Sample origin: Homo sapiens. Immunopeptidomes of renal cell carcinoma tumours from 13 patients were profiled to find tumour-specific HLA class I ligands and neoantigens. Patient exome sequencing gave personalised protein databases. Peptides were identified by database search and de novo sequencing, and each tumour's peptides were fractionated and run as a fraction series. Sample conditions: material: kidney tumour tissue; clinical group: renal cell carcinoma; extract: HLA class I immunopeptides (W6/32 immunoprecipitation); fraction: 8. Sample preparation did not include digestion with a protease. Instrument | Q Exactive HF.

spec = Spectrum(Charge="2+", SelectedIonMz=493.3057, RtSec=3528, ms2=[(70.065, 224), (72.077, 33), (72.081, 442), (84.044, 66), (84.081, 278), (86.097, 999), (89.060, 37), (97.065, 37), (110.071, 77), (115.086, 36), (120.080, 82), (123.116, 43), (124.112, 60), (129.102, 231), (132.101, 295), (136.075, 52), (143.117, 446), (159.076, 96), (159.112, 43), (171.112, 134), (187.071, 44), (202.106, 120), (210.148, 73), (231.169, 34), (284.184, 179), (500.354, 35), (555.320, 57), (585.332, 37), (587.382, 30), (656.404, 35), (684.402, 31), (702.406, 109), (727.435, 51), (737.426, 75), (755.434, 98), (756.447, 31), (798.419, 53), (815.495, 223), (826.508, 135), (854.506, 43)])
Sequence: GLLDRLSVL [confident]
Molecular formula: C44H80N12O13
Calculated monoisotopic mass: 984.5968 Da
Bond coverage: 6 of 8
Source protein: ADP-ribosylation factor-like protein 6 (ARL6, Q9H0F7)
Position in protein: 2-10
Organism: Homo sapiens
Neutral mass: 984.597 Da
Ions assigned: 72.08 imm(V); 86.10 imm(L/I); 132.10 y1; 143.12 a2; 171.11 b2; 231.17 y2; 555.32 b5; 587.38 y5; 684.40 y6-H2O; 702.41 y6; 737.43 b7-H2O; 755.43 b7; 815.50 y7; 826.51 a8; 854.51 b8